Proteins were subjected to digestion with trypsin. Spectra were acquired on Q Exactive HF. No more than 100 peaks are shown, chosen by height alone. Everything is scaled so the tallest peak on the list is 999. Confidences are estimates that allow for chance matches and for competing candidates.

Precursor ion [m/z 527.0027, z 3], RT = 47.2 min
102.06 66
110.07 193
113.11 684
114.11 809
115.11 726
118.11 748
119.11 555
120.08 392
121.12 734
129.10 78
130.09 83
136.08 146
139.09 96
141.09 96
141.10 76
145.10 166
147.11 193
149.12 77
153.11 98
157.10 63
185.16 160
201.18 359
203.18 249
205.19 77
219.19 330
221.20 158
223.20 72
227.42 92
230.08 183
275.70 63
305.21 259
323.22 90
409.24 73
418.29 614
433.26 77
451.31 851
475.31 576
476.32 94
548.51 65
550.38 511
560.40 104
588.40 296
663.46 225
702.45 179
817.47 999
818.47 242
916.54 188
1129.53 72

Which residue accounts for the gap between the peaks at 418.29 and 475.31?
The interval measures 57.02 and matches glycine (G), residue mass 57.02.

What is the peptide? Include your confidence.
1) [iTRAQ8plex]-LGLNDVLVK[iTRAQ8plex], 99%

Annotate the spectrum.
113.11 -> reporter ion, 114.11 -> reporter ion, 115.11 -> reporter ion, 118.11 -> reporter ion, 119.11 -> reporter ion, 121.12 -> reporter ion, 275.70 -> y_2++, 305.21 -> tag ion, 418.29 -> b_1, 451.31 -> y_1, 475.31 -> b_2, 476.32 -> b_2 isotope, 550.38 -> y_2, 560.40 -> a_3, 588.40 -> b_3, 663.46 -> y_3, 702.45 -> b_4, 817.47 -> b_5, 818.47 -> b_5 isotope, 916.54 -> b_6

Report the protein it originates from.
Stonin-2 (A0A8C2NS50), residues 609 to 617 (shared; other genes: 1).